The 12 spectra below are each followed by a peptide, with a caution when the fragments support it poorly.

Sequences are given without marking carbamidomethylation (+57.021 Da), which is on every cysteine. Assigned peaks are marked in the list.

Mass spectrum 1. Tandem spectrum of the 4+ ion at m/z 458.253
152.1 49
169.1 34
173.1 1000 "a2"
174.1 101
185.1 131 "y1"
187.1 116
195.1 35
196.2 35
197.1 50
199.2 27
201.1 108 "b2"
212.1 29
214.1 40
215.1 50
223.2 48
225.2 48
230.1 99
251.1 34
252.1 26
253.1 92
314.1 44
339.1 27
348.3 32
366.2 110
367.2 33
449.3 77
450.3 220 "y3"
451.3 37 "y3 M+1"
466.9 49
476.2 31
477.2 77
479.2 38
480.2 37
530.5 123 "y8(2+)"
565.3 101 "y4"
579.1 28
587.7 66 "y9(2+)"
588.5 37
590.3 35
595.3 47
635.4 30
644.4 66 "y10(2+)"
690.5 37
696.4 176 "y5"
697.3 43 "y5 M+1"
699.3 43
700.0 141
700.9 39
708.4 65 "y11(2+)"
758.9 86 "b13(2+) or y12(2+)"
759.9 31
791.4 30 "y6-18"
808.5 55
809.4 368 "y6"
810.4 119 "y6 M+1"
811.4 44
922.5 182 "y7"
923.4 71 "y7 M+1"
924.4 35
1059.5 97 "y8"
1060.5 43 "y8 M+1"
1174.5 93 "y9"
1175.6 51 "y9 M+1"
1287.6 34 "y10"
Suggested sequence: SILTQIDHILMDK[Label:13C(6)15N(2)]ER[Label:13C(6)15N(4)]
Est. probability: 99%
PTMs: a heavy SILAC label on K13 and a heavy SILAC label on R15 | Cleavages seen: 11 of 14

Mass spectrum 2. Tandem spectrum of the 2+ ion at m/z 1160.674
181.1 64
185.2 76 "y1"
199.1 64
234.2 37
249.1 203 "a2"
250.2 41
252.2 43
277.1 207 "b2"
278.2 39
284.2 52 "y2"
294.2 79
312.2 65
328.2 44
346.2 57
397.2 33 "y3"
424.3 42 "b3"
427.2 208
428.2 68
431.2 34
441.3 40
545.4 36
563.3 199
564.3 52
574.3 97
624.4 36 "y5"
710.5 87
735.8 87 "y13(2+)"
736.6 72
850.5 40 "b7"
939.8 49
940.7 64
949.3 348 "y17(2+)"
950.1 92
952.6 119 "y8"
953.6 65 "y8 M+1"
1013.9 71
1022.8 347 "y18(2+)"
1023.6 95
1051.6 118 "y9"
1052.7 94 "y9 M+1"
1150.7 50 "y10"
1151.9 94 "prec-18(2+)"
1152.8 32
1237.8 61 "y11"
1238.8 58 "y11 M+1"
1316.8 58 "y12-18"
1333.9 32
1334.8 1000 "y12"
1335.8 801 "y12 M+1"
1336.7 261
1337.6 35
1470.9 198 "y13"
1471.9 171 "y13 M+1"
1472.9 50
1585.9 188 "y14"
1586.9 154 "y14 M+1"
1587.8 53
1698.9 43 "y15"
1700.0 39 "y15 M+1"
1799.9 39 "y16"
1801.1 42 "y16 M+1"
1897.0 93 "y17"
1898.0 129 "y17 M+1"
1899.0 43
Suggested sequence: YIFPTLDK[Label:13C(6)15N(2)]PSVVSLQNLIVR[Label:13C(6)15N(4)]
Est. probability: 99%
PTMs: a heavy SILAC label on K8 and a heavy SILAC label on R20 | Cleavages seen: 15 of 19

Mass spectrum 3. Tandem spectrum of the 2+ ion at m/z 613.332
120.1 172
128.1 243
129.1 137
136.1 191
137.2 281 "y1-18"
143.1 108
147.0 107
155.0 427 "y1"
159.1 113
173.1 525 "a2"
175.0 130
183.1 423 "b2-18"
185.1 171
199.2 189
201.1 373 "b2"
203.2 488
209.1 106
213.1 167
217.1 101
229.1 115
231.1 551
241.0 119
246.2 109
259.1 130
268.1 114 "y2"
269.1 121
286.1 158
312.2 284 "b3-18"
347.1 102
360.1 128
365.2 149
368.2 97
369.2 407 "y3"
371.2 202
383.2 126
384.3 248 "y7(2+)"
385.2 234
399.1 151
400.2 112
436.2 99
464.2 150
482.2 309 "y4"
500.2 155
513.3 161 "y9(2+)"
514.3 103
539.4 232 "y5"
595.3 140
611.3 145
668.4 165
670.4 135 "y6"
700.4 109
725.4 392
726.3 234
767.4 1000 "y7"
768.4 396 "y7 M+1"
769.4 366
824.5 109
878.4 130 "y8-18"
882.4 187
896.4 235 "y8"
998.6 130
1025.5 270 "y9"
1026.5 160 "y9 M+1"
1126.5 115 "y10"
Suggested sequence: VTEEPMGITLK[Label:13C(6)15N(2)]
Est. probability: 99%
PTMs: a heavy SILAC label on K11 | Cleavages seen: 10 of 10

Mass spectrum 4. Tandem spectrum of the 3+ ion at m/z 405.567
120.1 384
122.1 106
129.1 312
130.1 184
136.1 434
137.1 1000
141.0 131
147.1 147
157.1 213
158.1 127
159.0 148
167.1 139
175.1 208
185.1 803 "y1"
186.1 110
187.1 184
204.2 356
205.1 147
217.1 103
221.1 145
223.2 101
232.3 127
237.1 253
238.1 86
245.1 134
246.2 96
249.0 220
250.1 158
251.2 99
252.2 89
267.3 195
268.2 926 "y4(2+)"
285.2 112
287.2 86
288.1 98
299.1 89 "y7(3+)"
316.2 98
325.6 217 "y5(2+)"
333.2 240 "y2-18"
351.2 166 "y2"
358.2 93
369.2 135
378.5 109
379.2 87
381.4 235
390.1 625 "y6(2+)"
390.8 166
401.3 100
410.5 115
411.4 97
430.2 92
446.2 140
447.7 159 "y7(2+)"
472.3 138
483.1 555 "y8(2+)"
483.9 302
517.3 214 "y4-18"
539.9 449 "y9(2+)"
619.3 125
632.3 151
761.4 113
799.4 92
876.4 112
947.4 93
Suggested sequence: K[Label:13C(6)15N(2)]IADEDALR[Label:13C(6)15N(4)]R[Label:13C(6)15N(4)]
Est. probability: 99%
PTMs: a heavy SILAC label on K1, a heavy SILAC label on R9 and a heavy SILAC label on R10 | Cleavages seen: 8 of 9

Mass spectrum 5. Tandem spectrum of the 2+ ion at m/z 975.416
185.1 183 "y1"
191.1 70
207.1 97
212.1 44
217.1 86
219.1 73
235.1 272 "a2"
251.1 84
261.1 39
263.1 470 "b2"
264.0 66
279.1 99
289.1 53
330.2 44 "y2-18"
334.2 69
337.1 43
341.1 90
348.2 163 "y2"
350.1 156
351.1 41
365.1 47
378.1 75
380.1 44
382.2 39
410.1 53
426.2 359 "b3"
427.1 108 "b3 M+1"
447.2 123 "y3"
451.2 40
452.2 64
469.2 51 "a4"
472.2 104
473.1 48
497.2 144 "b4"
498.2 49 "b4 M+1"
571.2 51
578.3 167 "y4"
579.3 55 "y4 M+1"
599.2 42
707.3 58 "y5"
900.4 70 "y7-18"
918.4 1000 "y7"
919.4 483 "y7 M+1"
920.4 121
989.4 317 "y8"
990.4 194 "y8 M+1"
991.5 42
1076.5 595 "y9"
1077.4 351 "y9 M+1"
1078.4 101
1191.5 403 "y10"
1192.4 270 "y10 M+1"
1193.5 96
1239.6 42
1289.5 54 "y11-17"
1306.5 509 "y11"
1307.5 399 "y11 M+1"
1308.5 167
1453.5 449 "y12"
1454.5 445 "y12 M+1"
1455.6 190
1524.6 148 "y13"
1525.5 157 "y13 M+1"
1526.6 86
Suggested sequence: FDYAFDDSAPNEMVYR[Label:13C(6)15N(4)]
Est. probability: 99%
PTMs: a heavy SILAC label on R16 | Cleavages seen: 13 of 15

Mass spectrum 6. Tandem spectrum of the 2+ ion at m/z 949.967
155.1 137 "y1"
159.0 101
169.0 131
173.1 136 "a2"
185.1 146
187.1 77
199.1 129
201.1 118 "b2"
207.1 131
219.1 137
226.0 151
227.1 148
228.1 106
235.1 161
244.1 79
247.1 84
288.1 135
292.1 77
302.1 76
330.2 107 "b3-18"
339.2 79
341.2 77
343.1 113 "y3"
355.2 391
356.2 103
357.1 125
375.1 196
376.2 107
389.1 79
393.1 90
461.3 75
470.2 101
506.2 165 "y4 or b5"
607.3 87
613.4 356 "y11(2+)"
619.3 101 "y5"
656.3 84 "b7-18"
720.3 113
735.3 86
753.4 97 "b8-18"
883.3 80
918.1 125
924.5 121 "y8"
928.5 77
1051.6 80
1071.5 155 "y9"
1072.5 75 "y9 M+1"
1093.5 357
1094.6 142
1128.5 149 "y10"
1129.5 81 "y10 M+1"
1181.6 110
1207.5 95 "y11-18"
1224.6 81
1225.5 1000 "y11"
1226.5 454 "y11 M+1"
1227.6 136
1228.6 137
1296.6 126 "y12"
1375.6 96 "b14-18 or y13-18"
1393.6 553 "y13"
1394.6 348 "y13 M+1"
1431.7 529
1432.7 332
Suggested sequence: ISFGTPAPGFSSMLYGMK[Label:13C(6)15N(2)]
Est. probability: 99%
PTMs: a heavy SILAC label on K18 | Cleavages seen: 10 of 17

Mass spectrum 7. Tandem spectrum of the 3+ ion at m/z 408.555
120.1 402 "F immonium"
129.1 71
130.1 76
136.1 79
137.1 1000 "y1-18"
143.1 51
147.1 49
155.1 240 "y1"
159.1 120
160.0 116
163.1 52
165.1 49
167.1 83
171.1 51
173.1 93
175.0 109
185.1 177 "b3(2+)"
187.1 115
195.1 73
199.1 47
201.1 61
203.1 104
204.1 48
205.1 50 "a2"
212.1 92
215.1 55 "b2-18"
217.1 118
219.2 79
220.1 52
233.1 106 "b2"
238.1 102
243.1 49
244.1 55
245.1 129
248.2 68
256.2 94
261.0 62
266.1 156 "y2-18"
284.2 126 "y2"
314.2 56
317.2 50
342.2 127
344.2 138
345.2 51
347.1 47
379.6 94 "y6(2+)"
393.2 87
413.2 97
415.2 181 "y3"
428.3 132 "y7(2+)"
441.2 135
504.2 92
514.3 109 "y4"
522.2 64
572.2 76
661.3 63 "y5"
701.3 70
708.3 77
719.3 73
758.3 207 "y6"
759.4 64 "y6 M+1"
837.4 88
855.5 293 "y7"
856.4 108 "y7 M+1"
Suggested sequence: MTK[Label:13C(6)15N(2)]PPFVMEK[Label:13C(6)15N(2)]
Est. probability: 99%
PTMs: a heavy SILAC label on K3 and a heavy SILAC label on K10 | Cleavages seen: 8 of 9

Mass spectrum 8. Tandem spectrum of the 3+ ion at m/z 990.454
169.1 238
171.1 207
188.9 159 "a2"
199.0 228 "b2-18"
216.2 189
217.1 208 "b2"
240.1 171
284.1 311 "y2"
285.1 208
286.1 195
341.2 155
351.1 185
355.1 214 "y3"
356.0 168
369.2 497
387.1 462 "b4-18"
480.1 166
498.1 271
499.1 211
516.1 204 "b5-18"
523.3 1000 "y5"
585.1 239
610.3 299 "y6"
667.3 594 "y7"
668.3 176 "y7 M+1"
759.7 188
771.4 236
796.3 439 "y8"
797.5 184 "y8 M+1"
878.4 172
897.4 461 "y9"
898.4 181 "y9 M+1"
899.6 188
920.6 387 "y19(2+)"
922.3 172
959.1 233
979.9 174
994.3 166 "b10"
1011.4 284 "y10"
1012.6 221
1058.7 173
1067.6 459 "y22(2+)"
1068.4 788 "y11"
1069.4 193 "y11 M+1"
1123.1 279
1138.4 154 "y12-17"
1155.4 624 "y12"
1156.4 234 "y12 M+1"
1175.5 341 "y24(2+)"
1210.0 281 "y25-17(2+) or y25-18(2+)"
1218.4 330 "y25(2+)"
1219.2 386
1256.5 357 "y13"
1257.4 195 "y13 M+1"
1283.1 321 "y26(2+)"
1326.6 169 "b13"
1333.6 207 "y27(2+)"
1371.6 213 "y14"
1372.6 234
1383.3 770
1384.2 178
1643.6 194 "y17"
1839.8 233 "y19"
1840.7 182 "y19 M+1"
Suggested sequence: ESSTESSQSAK[Label:13C(6)15N(2)]PVSGQDTSGNTEGSPAAEK[Label:13C(6)15N(2)]
Est. probability: 99%
PTMs: a heavy SILAC label on K11 and a heavy SILAC label on K30 | Cleavages seen: 21 of 29

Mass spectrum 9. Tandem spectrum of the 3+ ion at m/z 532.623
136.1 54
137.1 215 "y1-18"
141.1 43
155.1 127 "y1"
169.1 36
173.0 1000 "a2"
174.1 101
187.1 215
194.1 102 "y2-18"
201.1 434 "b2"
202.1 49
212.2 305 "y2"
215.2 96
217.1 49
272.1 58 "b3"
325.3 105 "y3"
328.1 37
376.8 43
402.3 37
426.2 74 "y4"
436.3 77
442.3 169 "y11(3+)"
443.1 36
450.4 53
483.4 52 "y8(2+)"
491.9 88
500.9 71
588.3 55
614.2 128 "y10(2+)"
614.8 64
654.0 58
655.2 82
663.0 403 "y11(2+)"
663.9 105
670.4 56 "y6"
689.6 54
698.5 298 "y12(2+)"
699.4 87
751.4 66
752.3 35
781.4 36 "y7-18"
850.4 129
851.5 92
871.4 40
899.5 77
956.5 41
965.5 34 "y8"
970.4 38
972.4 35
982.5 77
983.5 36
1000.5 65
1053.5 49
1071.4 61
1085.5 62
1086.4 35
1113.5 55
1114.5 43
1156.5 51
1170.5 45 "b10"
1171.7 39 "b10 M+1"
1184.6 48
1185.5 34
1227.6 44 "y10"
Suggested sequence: SLAPFDR[Label:13C(6)15N(4)]EPFTLGK[Label:13C(6)15N(2)]
Est. probability: 99%
PTMs: a heavy SILAC label on R7 and a heavy SILAC label on K14 | Cleavages seen: 9 of 13

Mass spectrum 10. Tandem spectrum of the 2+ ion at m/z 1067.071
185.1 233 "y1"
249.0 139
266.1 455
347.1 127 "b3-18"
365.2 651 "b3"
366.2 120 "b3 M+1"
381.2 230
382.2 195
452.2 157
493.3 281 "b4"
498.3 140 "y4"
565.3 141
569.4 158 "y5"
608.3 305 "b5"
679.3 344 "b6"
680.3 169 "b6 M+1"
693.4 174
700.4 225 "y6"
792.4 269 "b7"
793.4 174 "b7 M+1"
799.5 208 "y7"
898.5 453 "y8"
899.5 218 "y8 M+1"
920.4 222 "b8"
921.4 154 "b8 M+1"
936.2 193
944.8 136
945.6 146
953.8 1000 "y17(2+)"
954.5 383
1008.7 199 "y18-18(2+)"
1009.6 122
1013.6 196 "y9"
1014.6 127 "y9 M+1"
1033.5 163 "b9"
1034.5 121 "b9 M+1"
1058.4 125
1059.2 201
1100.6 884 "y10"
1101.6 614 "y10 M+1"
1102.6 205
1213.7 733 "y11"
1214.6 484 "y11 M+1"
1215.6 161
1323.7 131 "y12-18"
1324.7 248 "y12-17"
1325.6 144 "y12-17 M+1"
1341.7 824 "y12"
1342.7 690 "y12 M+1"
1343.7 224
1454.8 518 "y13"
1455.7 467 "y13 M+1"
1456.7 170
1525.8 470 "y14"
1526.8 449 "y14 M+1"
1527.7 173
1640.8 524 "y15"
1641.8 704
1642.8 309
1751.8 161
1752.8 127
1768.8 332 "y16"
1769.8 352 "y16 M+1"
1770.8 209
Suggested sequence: VQHQDALQISDVVMASLLR[Label:13C(6)15N(4)]
Est. probability: 99%
PTMs: a heavy SILAC label on R19 | Cleavages seen: 15 of 18

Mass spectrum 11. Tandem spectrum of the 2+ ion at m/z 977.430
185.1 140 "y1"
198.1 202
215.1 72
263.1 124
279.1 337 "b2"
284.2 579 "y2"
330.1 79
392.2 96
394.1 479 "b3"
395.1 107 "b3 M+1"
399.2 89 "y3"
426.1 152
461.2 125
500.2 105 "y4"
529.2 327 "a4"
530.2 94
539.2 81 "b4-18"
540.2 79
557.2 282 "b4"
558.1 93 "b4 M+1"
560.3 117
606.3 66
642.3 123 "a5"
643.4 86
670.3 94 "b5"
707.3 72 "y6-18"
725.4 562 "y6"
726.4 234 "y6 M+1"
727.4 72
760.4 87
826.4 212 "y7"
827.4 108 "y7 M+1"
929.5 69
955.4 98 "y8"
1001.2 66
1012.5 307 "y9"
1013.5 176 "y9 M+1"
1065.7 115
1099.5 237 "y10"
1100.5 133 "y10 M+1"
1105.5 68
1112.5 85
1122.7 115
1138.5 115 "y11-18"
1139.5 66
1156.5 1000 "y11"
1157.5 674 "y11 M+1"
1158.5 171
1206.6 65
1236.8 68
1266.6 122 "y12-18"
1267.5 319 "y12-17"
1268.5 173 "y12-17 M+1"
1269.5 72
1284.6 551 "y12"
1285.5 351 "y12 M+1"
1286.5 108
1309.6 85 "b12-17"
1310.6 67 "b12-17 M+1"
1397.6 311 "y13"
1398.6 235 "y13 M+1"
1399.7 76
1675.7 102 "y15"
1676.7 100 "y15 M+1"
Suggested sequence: MM[Oxidation]DYLQGSGETPQTDVR[Label:13C(6)15N(4)]
Est. probability: 50%
Other possibilities: M[Oxidation]MDYLQGSGETPQTDVR[Label:13C(6)15N(4)], probability 50%
The peaks do not settle the modification site.

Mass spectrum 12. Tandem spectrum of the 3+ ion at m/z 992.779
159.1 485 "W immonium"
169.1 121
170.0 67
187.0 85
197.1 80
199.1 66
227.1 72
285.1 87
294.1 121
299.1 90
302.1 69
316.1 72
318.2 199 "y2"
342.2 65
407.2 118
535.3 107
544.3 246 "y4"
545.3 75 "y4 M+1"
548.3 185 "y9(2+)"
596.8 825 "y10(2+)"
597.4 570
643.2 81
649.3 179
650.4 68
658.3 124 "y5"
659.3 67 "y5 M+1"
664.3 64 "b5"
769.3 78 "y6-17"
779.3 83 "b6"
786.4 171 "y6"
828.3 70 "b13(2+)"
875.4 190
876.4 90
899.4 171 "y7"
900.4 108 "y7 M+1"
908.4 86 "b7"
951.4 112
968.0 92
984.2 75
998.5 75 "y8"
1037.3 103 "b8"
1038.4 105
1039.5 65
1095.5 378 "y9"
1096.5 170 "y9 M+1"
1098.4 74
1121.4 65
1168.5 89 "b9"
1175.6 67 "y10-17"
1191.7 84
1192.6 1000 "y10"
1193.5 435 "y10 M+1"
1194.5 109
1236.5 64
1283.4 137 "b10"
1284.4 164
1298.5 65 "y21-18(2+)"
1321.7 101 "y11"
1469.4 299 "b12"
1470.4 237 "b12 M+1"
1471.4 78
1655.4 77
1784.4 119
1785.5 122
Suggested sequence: K[Label:13C(6)15N(2)]PEDWDEEMDGEWEPPVIQNPEYK[Label:13C(6)15N(2)]
Est. probability: 99%
PTMs: a heavy SILAC label on K1 and a heavy SILAC label on K24 | Cleavages seen: 16 of 23

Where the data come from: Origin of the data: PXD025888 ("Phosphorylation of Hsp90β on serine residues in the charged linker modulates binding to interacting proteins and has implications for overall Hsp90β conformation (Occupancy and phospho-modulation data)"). In terms of species, the sample is from Homo sapiens. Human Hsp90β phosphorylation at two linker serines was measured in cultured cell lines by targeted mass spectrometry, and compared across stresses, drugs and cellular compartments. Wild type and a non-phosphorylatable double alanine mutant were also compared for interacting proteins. Acquired on Orbitrap Fusion. MS2 resolution: low (0.5 m/z tolerance).